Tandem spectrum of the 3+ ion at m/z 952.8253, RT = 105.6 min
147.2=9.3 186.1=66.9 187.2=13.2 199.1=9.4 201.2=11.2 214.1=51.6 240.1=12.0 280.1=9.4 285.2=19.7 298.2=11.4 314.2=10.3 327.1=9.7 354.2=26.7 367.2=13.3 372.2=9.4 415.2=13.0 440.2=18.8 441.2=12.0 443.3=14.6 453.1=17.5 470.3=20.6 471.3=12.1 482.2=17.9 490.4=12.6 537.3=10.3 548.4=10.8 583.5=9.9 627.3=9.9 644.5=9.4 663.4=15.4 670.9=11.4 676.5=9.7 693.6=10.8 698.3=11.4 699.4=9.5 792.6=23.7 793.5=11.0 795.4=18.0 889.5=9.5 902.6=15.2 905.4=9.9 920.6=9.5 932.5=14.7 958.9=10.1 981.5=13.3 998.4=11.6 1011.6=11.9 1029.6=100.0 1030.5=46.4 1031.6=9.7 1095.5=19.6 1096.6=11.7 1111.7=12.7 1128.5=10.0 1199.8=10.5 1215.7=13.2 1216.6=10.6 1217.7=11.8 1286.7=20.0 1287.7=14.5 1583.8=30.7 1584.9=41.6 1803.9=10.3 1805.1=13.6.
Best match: NVASVC[+125.0477]LQIGYPTVASVPHSIIN[+0.9840]GYK
Confidence: 0.99
Mods: N-ethylmaleimide on C6 and deamidation on N23 | Calculated monoisotopic mass: 2855.4528 Da | Mass error: +0.5 ppm | Matched intensity: 55% | Bonds covered: 16 of 25 | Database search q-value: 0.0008 | Neutral mass: 2855.454 Da | Order taken from the database: N1-V2, V5-Q8, G10-Y11, P12-T13, V14-A15, S20-I21, G24-Y25
Marked peaks: 147.2 is y1, 367.2 is y3, 482.2 is y4, 298.2 is y5++, 795.4 is y7, 932.5 is y8, 1029.6 is y9, 1128.5 is y10, 1215.7 is y11, 693.6 is y13++, 1583.8 is y15, 792.6 is y15++, 1803.9 is y17, 902.6 is y17++, 958.9 is y18++, 214.1 is b2, 285.2 is b3, 372.2 is b4, 1011.6 is y9-H2O, 354.2 is b4-H2O, 186.1 is a2, 443.3 is a5, 1286.7 is y12 or y23++, 1030.5 is y9 isotope, 1216.6 is y11 isotope, 1805.1 is y17 isotope

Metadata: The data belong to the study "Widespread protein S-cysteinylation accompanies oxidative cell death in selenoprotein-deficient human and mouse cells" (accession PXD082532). Organisms in this study: Homo sapiens and Mus musculus. Recorded for this sample: extract: in-gel tryptic digest. The proteins were cleaved with trypsin. Acquired on Orbitrap Fusion Lumos with HCD. Expect fragment mass errors of up to 0.5 m/z.